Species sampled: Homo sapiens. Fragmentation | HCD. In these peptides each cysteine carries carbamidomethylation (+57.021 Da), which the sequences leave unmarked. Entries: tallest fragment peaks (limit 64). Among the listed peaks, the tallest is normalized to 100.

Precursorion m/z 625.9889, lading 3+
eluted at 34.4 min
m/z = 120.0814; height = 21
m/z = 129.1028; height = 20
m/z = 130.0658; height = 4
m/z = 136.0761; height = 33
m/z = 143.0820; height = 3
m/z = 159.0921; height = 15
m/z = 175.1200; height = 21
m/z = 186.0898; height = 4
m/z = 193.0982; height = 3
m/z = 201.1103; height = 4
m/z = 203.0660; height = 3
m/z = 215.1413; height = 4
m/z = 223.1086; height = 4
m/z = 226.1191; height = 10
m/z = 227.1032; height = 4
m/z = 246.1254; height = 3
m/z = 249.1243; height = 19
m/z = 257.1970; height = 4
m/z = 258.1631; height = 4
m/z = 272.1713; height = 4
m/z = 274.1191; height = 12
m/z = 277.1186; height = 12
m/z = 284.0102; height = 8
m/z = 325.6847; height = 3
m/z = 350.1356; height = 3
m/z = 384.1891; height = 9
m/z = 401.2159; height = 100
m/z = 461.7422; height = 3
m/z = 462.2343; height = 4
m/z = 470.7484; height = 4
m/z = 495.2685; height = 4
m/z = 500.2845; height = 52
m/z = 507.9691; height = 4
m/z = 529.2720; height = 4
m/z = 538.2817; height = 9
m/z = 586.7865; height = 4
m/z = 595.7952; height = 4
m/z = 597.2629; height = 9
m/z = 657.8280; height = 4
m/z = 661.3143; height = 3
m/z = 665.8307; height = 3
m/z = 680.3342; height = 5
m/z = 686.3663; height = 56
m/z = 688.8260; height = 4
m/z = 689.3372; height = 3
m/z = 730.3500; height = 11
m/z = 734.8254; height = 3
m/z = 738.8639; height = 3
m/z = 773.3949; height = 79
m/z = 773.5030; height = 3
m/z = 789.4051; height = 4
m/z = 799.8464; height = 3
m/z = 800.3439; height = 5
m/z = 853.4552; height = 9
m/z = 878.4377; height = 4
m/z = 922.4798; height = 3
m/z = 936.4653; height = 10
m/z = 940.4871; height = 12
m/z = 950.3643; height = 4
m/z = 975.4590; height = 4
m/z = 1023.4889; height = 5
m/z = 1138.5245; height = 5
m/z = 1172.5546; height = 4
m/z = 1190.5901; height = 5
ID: KKPQNAADSYSWVPER (very high, 99%)
Modified residues: none
Matched intensity: 76%
From protein: Complement component C1q receptor (CD93, Q9NPY3)
Taxon: Homo sapiens
Order not fixed by the main ion series: P3-A7, P14-E15
Fragment assignments: 175.12: y1, 401.22: y3, 201.11: y3++, 500.28: y4, 686.37: y5, 773.39: y6, 936.47: y7, 1023.49: y8, 1138.52: y9, 257.20: b2, 129.10: b2++, 853.46: b8, 940.49: b9, 470.75: b9++, 1190.59: b11, 595.80: b11++, 688.83: b12++, 384.19: y3-NH3, 325.68: b6-NH3++, 922.48: b9-H2O, 461.74: b9-H2O++, 462.23: b9-NH3++, 1172.55: b11-H2O, 586.79: b11-H2O++, 143.08: int AA, 186.09: int NA, 203.07: int DS, 226.12: int PQ, 227.10: int PE, 246.13: int SW-CO, 274.12: int SW, 597.26: int PQNAAD, 136.08: immonium Y, 159.09: immonium W